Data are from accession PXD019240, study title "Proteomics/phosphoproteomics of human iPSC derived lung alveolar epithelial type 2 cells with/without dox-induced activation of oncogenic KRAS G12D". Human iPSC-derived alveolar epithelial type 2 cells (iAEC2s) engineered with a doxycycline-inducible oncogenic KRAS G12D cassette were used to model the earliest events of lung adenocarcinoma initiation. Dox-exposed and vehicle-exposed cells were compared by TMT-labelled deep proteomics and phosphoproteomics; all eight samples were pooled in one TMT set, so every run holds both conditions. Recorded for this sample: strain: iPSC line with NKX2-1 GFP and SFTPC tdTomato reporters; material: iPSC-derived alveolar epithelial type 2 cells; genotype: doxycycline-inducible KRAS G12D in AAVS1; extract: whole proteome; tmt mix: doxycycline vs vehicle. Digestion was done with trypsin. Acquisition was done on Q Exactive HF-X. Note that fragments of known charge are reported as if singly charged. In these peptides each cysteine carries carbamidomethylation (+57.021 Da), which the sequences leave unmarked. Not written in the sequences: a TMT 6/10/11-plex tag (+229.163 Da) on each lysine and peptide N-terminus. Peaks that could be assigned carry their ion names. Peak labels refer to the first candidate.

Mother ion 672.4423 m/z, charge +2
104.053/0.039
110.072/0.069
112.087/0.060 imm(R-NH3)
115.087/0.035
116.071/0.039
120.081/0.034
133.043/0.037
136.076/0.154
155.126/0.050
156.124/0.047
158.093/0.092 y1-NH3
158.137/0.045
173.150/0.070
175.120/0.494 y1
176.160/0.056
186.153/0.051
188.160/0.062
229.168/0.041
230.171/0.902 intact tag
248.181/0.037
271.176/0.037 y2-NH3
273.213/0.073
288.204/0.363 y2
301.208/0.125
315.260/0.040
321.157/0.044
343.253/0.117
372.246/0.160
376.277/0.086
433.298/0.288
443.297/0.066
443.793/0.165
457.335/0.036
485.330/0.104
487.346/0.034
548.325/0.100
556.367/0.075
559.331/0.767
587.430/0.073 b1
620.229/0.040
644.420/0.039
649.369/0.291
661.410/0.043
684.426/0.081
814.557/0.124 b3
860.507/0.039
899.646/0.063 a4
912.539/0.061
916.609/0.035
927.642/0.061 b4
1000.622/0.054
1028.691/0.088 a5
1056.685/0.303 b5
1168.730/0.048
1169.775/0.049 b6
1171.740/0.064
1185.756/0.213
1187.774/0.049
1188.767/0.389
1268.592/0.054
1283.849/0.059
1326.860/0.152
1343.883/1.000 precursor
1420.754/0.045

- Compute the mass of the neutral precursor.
  1342.870 Da, the result of (m/z minus 1.00728) times 2.

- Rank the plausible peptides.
  KINLELR
Chance of being right: 90%

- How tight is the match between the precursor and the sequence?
  Computed m/z 672.4424, giving -0.1 ppm error.

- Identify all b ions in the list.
  b1, b3, b4, b5 and b6.

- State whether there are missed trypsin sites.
  1, C-terminal to K1.